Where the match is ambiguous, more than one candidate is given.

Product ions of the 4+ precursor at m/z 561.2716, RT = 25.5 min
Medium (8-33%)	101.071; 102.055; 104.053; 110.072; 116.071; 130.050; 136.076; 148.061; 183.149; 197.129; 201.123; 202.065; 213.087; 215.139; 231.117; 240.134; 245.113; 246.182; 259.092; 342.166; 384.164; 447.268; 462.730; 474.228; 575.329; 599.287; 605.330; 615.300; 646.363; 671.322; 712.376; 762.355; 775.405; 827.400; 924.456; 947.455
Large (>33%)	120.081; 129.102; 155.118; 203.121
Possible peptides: {"VMVGMGQKDSYVGDEAQSKRG": 0.90}
Modified residues: none; Chemical formula: C92H152N28O33S2; Theoretical neutral mass: 2241.0518 Da; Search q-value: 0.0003; Stretches of unproven order: V1-M2, V3-V12, G13-D14, S18-G21
Fragment matches: a2 = 203.121, y9 = 947.455, immonium Y = 136.076, b2 = 231.117, immonium E = 102.055, immonium M = 104.053, y6 = 646.363, y4 = 447.268, y5 = 575.329, y9++ = 474.228, y7 = 775.405, immonium Q = 101.071, y19+++ = 671.322

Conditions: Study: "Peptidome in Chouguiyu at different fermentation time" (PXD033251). Material from Siniperca chuatsi was analysed. Recorded for this sample: material: fermented fish (Chouguiyu); treatment: spontaneous fermentation; time: 8 days fermentation; extract: peptide extract (0.01 M HCl, ethanol deproteinised). The peptides were not produced by a protease digestion step. Spectra were acquired by HCD fragmentation; the instrument was Q Exactive HF.